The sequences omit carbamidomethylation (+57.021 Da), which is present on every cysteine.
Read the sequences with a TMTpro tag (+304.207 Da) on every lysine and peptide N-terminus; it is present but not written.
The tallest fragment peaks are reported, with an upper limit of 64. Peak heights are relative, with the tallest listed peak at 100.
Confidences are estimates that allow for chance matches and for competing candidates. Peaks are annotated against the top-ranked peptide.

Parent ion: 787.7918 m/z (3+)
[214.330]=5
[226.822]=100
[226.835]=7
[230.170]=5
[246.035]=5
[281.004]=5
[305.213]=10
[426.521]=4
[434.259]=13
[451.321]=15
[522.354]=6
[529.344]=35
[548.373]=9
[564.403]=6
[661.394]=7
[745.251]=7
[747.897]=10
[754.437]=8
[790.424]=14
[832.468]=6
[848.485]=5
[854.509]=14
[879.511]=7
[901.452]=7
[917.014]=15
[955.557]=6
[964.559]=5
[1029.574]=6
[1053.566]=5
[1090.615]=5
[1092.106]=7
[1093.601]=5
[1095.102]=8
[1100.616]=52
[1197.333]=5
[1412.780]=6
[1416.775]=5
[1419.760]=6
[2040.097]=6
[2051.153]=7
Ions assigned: 529.344 is y4, 854.509 is y7 +PLD, 955.557 is y8 +T, 879.511 is y13 2+, 964.559 is y15 2+ +IG, 434.259 is b1 +E, 661.394 is b4 +IGG, 790.424 is b5 +E, 754.437 is b9 2+, 917.014 is b12 2+ +PLD, 305.213 is whole tag
Top candidate: EIGGEPSKTPLDLQLR
ID confidence: 0.90
Molecular formula: C92[13C]14H179N23[15N]4O32 | Precursor mass error: -1.1 ppm | Explained intensity: 29% | Bonds covered: 7 of 15 | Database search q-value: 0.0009 | Observed mass: 2360.354 Da | Residues whose order the peaks leave open: I2-G3, P6-K8, P10-D12, L13-R16

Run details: The digesting enzyme was trypsin. The data come from Orbitrap Fusion Lumos.